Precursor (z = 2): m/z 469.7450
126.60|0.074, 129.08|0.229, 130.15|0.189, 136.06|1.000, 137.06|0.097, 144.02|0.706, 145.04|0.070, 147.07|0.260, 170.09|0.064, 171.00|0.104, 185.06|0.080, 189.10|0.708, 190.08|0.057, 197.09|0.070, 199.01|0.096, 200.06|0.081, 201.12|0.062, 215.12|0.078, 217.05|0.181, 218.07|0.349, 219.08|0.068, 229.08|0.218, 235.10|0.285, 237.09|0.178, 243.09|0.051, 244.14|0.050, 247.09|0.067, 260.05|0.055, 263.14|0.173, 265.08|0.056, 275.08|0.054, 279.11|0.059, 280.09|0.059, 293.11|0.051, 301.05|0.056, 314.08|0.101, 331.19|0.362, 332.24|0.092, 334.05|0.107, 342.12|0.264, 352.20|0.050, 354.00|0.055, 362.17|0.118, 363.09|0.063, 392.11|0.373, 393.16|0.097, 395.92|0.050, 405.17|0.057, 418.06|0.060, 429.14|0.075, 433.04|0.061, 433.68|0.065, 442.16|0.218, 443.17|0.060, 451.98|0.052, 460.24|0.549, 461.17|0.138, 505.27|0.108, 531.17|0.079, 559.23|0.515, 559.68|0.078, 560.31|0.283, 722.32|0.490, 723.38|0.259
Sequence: DTYVELAK, 0.99
Modified residues: none | Chemical formula: C42H67N9O15 | Calculated monoisotopic mass: 937.4757 Da | Share of listed intensity explained: 49% | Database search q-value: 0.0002 | Source protein: N-acyl-D-glucosamine 2-epimerase (Tery_5018, Q10UZ4) | Measured neutral mass: 937.475 Da
Matched peaks: 136.06 (Imm-Y); 189.10 (a2); 460.24 (y4); 559.23 (y5); 722.32 (y6); 331.19 (y3); 218.07 (y2); 147.07 (y1); 723.38 (y6 M+1); 129.08 (y1-H2O); 217.05 (b2); 362.17 (b3-H2O or y6 2+); 314.08 (y3-NH3); 199.01 (b2-H2O); 280.09 (y5 2+); 352.20 (a3)

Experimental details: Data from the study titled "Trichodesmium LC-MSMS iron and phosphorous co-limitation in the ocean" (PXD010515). The material is from Trichodesmium erythraeum IMS101. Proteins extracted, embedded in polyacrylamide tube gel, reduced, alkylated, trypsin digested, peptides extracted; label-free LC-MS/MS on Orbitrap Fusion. Sample details: strain: IMS101. Digestion protease: trypsin. What were the spectra measured on? Orbitrap Fusion. Fragment masses are of low resolution, good to about 0.5 m/z.